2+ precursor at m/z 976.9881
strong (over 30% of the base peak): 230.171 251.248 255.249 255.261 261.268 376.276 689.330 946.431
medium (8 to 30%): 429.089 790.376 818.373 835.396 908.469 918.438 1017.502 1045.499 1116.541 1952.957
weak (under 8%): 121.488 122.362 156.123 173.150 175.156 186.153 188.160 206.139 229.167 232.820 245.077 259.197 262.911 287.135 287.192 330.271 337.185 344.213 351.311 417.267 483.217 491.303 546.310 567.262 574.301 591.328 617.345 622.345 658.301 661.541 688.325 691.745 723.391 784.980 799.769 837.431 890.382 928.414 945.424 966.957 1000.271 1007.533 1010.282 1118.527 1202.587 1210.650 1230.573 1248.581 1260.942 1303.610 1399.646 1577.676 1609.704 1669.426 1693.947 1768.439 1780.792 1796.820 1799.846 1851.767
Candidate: [TMT6plex]-GGTEDEQVANTMDK[TMT6plex] (confidence 0.99)
Modified residues: a TMT 6/10/11-plex tag on the N-terminus and a TMT 6/10/11-plex tag on K14
Chemical formula: C74[13C]8H135N19[15N]2O31S
Calculated mass: 1951.9563 Da
Error: +2.8 ppm
Intensity explained: 46%
Cleavages seen: 12 of 13
Species: Cyprinodon variegatus
Order not shown by the fragments: T3-E4
Assigned peaks: 376.276: y1 | 491.303: y2 | 622.345: y3 | 723.391: y4 | 837.431: y5 | 908.469: y6 | 1007.533: y7 | 287.192: b1 | 344.213: b2 | 574.301: b4 | 689.330: b5 | 818.373: b6 | 946.431: b7 | 1045.499: b8 | 1116.541: b9 | 1230.573: b10 | 928.414: b7-H2O | 259.197: a1 | 417.267: a3 | 546.310: a4 | 790.376: a6 | 918.438: a7 | 1017.502: a8 | 1202.587: a10 | 1952.957: parent | 287.135: int ANT | 230.171: intact tag

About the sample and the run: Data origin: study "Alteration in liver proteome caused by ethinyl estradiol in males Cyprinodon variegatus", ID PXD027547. In terms of species, the sample is from Cyprinodon variegatus. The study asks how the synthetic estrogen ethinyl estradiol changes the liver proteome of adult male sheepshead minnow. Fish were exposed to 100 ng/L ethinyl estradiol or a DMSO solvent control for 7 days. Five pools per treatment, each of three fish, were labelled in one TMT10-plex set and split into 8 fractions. Experimental condition: run type: fraction series; material: liver; sex: male; TMT mix: 5 ethinyl estradiol 100 ng/L pools and 5 solvent control (DMSO) pools; time: 7 days exposure. enzyme=trypsin. Instrument used: LTQ Orbitrap Elite.